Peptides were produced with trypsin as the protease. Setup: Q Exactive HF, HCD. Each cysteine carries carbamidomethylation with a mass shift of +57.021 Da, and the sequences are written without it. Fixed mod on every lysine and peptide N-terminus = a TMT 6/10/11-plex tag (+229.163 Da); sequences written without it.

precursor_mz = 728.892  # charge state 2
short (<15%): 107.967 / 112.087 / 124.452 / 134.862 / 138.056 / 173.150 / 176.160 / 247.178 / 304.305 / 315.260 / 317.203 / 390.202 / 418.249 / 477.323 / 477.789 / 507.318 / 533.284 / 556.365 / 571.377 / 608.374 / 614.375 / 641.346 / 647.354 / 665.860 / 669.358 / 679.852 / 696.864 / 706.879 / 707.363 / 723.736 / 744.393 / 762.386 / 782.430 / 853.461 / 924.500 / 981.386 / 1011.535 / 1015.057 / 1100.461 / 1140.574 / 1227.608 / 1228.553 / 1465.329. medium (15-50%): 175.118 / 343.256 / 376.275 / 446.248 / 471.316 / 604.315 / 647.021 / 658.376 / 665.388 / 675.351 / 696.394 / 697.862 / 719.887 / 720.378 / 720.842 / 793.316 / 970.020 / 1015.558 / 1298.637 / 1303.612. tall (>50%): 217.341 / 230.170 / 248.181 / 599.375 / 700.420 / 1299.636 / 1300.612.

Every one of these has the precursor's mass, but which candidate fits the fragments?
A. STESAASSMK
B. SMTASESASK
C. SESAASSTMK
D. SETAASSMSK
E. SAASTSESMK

Choice C (SESAASSTMK).

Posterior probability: 0.99
Fragment matches: y1 (376.275); y2 (507.318); y3 (608.374); y5 (782.430); y6 (853.461); y7 (924.500); y8 (1011.535); y9 (1140.574); b1 (317.203); b2 (446.248); b3 (533.284); b4 (604.315); b5 (675.351); b6 (762.386); a2 (418.249); a5 (647.354); precursor-H2O++ (719.887); precursor-NH3++ (720.378); cleaved tag (230.170)